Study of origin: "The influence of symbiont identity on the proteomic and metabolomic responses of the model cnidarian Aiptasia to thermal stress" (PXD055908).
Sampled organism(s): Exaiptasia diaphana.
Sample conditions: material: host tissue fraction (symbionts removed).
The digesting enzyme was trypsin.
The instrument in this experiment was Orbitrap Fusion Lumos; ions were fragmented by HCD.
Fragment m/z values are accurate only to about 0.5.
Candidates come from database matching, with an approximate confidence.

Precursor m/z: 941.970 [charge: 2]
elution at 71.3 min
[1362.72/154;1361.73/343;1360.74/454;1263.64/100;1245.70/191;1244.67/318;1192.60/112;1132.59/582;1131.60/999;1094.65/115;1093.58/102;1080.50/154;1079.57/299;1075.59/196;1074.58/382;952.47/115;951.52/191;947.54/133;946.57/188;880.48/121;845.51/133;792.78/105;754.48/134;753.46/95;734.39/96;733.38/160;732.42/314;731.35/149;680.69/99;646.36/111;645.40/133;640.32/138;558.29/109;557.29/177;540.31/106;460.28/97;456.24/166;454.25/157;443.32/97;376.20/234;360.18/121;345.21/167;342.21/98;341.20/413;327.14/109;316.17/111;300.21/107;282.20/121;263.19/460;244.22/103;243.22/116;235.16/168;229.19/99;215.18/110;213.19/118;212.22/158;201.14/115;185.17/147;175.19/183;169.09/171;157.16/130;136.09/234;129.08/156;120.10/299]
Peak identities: 120.10 immonium F; 136.09 immonium Y; 157.16 y1-18; 175.19 y1; 235.16 a2; 263.19 b2; 376.20 b3; 540.31 y9^2+; 754.48 y13^2+; 880.48 y7; 951.52 y8; 952.47 y8 M+1; 1079.57 y9; 1080.50 y9 M+1; 1192.60 y10; 1263.64 y11; 1360.74 y12; 1361.73 y12 M+1
Peptide: DFIFPAIQANAIYEDR
Confidence in the match: high
Mods: none
Calculated monoisotopic mass: 1881.9261 Da
Explained intensity: 32%
Backbone bonds with an ion: 9 of 15
Protein: Argininosuccinate synthase (A0A913XN09)
Taxon: Exaiptasia diaphana
Measured neutral mass: 1881.925 Da
Order not fixed by the main ion series: D1-F2, N10-D15